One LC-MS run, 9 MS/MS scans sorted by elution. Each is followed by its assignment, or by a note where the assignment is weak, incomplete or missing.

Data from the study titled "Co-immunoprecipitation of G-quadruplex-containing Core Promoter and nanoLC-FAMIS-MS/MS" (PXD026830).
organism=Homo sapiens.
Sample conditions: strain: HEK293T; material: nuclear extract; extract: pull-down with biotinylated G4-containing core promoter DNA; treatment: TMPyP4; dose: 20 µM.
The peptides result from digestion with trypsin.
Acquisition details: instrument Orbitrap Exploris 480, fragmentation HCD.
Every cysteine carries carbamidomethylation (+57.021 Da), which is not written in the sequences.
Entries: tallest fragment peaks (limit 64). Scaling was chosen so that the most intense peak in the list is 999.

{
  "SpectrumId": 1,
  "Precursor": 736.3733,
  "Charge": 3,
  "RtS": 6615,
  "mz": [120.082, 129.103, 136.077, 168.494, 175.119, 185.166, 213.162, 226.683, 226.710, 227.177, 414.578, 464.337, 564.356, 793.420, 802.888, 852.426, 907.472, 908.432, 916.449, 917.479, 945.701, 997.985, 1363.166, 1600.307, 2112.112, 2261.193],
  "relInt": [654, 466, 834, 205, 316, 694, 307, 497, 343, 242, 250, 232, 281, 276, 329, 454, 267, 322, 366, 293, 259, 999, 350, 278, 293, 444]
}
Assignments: F immonium 120.082; Y immonium 136.077; y_1 175.119; a_2 185.166; b_2 213.162; LL internal 227.177; y_4 564.356; y_6 793.420; y_13++ 802.888; y_14++ 852.426; y_7 907.472; y_15++ 916.449; y_16++ 997.985
Candidate peptides:
1. VLYQVEGFVDKNNDLLYR with a sodium ion in place of a proton (+21.982 Da) (unlocalised) (confidence 40%)

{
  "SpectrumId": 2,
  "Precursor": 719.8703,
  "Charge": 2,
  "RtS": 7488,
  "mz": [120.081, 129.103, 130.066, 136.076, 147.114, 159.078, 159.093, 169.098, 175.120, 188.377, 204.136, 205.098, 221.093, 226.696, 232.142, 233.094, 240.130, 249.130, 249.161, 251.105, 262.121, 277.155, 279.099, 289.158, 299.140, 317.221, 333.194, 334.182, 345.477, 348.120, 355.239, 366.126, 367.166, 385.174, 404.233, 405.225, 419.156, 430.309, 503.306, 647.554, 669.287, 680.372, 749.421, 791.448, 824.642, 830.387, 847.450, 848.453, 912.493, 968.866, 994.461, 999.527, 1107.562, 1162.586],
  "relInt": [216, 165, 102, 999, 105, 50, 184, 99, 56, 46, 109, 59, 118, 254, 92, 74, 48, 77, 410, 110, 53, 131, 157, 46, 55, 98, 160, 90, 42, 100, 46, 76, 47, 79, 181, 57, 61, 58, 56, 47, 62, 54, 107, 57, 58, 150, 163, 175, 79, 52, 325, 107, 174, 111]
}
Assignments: F immonium 120.081; y_1-H2O 129.103; Y immonium 136.076; y_1 147.114; y_2 204.136; a_2 249.161; b_2 277.155; y_3 317.221; y_4 430.309; y_7 749.421; y_8 912.493; y_9 999.527; y_10 1162.586
Candidate peptides:
1. IYYSYGDFLLGK (confidence 90%)
Precursor error: +5.6 ppm
Organism: Homo sapiens
Residues the ladder does not order: I1-Y2, G6-F8

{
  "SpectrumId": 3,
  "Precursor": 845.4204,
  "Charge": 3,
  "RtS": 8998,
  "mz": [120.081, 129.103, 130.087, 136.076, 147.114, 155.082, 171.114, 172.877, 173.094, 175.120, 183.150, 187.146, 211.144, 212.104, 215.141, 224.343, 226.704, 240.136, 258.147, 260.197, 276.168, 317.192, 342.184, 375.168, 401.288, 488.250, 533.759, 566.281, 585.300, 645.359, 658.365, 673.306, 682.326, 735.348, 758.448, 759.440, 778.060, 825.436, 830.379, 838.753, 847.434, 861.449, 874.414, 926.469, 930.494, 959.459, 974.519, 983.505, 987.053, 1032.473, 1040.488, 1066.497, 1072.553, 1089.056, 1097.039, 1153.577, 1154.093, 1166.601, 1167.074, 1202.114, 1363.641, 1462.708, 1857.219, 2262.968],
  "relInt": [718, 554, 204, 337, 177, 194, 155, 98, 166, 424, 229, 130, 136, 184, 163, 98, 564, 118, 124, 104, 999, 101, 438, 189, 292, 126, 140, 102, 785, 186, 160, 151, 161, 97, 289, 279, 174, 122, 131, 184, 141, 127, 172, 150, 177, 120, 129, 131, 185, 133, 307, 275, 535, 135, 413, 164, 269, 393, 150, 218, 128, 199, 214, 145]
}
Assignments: Y immonium 136.076; y_1 175.120; y_2 276.168; b_3 342.184; PNY internal 375.168; y_4 488.250; y_5 585.300; y_7 861.449; y_17++ 1040.488; y_9 1072.553; y_18++ 1097.039; y_19++ 1153.577; y_20++ 1202.114; b_11 1363.641; b_12 1462.708
Candidate peptides:
1. MPIINNLEWETVPNYLPPDTR plus a sodium ion in place of a proton (+21.982 Da), site not determined (confidence 90%)
Organism: Homo sapiens

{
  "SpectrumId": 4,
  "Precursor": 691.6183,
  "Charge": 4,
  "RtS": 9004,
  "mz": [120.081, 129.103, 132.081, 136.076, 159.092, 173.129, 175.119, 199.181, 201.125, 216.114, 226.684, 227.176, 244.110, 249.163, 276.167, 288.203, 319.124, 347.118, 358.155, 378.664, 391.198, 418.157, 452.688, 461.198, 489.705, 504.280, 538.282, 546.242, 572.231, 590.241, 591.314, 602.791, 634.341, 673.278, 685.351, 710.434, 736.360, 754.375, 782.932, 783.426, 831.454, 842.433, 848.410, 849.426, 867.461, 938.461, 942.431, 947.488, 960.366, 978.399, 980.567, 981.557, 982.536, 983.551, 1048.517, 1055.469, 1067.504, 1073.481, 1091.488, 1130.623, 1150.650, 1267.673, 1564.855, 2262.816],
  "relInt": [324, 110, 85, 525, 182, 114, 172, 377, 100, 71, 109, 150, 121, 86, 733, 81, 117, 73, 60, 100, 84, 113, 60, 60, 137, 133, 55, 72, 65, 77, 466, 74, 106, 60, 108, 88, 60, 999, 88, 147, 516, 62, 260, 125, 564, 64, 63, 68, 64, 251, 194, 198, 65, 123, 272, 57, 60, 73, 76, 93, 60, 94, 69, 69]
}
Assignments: F immonium 120.081; W immonium 159.092; y_1 175.119; a_2 216.114; b_2 244.110; b_3 358.155; y_10++ 634.341; y_6 710.434; y_13++ 782.932; y_14++ 831.454; y_8 983.551; y_9 1130.623; y_10 1267.673; y_13 1564.855
Candidate peptides:
1. GWNLNQLQFPPSIHFCITLLHAR selected as M+1 (confidence 85%)
Organism: Homo sapiens
Residues the ladder does not order: G1-W2, L4-F9, P11-I13, C16-I17, T18-A22

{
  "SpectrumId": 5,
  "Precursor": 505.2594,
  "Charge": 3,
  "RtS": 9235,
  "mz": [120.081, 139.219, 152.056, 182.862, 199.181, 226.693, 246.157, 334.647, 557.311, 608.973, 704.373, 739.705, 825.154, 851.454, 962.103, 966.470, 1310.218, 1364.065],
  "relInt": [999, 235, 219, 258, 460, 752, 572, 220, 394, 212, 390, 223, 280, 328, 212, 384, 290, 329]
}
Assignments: F immonium 120.081; a_2 199.181; y_2 246.157; y_5 557.311; y_6 704.373; y_7 851.454; y_8 966.470
Candidate peptides:
1. LLSSFDFFLT(-18.01)DAR (confidence 25%)
2. LLSSFDFFLTD(-18.01)AR (confidence 15%)
Same sequence; the site is what is uncertain.

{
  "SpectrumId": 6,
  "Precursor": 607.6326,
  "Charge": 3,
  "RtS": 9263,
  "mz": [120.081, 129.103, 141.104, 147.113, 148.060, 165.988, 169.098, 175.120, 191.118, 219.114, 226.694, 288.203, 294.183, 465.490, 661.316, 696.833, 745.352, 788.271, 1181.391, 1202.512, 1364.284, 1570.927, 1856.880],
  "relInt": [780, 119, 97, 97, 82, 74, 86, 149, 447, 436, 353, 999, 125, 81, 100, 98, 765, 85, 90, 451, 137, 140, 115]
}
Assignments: F immonium 120.081; PA-CO internal 141.104; PA internal 169.098; y_1 175.120; a_2 191.118; b_2 219.114; y_2 288.203; y_11++ 661.316; y_12++ 696.833; y_13++ 745.352
Candidate peptides:
1. AFIPAIDSFGFETDLR with a sodium ion in place of a proton (+21.982 Da) (unlocalised) (confidence 40%)

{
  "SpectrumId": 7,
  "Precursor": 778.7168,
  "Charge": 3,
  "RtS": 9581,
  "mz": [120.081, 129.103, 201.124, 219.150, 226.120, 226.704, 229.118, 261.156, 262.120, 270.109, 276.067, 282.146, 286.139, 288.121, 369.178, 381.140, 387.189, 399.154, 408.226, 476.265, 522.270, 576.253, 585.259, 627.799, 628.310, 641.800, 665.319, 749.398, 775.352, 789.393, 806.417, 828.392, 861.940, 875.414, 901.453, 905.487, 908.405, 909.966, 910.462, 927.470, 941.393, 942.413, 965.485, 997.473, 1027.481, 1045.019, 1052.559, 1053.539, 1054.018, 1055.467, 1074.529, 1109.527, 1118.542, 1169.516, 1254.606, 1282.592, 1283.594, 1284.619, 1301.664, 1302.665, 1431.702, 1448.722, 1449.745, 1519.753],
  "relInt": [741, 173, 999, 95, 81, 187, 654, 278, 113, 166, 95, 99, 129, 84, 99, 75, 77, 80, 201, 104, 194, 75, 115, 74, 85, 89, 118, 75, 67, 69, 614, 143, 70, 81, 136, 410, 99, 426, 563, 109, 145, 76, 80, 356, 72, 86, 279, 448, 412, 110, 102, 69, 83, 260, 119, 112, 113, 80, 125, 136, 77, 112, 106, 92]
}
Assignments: no assignments
Candidate peptides: unassigned

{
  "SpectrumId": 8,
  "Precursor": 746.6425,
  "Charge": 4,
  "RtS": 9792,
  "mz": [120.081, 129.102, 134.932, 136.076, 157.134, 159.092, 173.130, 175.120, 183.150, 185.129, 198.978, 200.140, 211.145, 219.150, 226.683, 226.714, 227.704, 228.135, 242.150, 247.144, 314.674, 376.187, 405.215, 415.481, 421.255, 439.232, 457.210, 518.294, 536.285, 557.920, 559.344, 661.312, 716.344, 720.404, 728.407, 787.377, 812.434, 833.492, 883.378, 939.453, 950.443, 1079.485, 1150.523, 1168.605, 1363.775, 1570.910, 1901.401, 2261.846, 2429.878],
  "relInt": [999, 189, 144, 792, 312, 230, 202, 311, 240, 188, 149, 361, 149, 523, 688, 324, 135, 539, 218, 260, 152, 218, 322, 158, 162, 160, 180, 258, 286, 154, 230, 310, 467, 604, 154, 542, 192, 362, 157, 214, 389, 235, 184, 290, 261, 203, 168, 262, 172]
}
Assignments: F immonium 120.081; y_1 175.120; a_2 219.150; b_2 247.144; b_3 376.187; y_3 421.255; y_4 536.285; y_6 720.404; y_13++ 728.407; y_7 833.492
Candidate peptides:
1. VFELQTSACQILHGHTDIVLALDVFR selected as M+1 (confidence 85%)
Organism: Homo sapiens
Residues the ladder does not order: V1-F2, L4-H13, G14-V19, A21-L22, V24-F25

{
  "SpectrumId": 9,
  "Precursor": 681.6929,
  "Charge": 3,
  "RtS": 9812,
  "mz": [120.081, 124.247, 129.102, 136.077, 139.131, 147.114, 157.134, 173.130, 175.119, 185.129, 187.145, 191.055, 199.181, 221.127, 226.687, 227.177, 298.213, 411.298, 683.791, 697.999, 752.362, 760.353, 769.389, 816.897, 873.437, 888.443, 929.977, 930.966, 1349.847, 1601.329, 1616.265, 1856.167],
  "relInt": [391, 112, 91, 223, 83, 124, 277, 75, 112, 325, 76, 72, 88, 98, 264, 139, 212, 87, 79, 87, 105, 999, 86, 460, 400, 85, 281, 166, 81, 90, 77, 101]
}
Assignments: F immonium 120.081; a_2 157.134; y_1 175.119; b_2 185.129; LL-CO internal 199.181; LL internal 227.177; b_3 298.213; b_4 411.298; y_13++ 760.353; y_14++ 816.897; y_15++ 873.437; y_16++ 929.977
Candidate peptides:
1. ALLLLPVEQGFTFSGICR with a sodium ion in place of a proton (+21.982 Da) (unlocalised) (confidence 40%)